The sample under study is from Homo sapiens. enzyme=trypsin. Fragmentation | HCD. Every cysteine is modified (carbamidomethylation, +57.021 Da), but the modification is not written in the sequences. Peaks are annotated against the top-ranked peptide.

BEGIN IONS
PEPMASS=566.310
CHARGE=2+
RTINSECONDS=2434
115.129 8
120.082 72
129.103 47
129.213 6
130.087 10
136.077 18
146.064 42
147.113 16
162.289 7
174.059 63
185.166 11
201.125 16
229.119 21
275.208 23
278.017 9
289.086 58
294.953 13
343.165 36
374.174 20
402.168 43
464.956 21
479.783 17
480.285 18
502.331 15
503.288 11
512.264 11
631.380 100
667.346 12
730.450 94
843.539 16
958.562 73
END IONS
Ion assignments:
* 147.113 = y1 +K
* 275.208 = y2 +K
* 502.331 = y4 +NI
* 631.380 = y5 +E
* 730.450 = y6 +V
* 843.539 = y7 +L
* 958.562 = y8 +D
* 479.783 = y8^2
* 174.059 = b1 +(ac)-M
* 289.086 = b2 +D
* 402.168 = b3 +L
* 129.103 = y1-H2O
* 130.087 = y1-NH3
* 146.064 = a1
* 374.174 = a3
* 201.125 = int(DL-CO)
* 229.119 = int(DL)
* 343.165 = int(VEN)
* 480.285 = y8^2 isotope
Top hit: (ac)-MDLVENIKK [very strong]
Mods: acetylation on the N-terminus | Cleavages seen: 7 of 8 | Stretches of unproven order: N6-I7